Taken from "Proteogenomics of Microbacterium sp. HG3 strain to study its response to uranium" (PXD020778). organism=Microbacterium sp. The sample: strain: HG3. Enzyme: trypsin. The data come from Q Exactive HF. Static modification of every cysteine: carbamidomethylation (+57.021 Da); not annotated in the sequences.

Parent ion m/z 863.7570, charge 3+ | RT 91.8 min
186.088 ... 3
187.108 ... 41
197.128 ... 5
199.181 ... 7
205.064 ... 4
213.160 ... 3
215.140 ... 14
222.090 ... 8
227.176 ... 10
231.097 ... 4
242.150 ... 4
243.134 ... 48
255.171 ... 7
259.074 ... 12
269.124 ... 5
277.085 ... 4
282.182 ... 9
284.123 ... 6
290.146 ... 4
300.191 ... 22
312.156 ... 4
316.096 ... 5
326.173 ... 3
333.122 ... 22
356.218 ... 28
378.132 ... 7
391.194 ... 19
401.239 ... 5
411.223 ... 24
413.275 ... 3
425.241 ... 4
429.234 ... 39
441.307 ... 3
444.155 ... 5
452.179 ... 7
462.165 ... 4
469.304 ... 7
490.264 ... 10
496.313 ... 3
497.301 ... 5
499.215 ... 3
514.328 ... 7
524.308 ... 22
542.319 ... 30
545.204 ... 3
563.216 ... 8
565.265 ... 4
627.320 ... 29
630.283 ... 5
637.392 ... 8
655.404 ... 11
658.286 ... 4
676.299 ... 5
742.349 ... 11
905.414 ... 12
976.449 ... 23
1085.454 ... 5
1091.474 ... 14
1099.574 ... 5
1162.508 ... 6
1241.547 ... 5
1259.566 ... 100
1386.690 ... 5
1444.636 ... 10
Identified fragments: 186.088 [internal GQ], 187.108 [b2], 197.128 [internal LT-H2O], 199.181 [internal LI-CO], 205.064 [internal M[+15.9949]G], 213.160 [internal VI], 215.140 [internal LT], 227.176 [internal LI], 231.097 [internal TE], 243.134 [internal IE], 259.074 [internal EM[+15.9949]-H2O], 277.085 [internal EM[+15.9949]], 282.182 [b3-H2O], 284.123 [internal PAD], 290.146 [y2], 300.191 [b3], 333.122 [internal M[+15.9949]GQ], 356.218 [internal IEL], 378.132 [internal TEM[+15.9949]], 391.194 [y3], 401.239 [a4], 411.223 [b4-H2O], 429.234 [b4], 441.307 [internal LILT], 462.165 [internal EM[+15.9949]GQ], 469.304 [internal IELI], 490.264 [y4], 524.308 [b5-H2O], 542.319 [b5], 627.320 [y5], 630.283 [y11++], 637.392 [b6-H2O], 655.404 [b6], 742.349 [y6], 905.414 [y7], 976.449 [y8], 1091.474 [y9], 1162.508 [y10], 1241.547 [y11-H2O], 1259.566 [y11], 1444.636 [y13]
Top candidate: SVIELILTEM[+15.9949]GQPADAYDHVTDR
Confidence in the match: high
Competing matches: -
Modifications: oxidation on M10
Calculated monoisotopic mass: 2588.2428 Da
Error: +2.4 ppm
Explained intensity: 85%
Bonds covered: 16 of 22
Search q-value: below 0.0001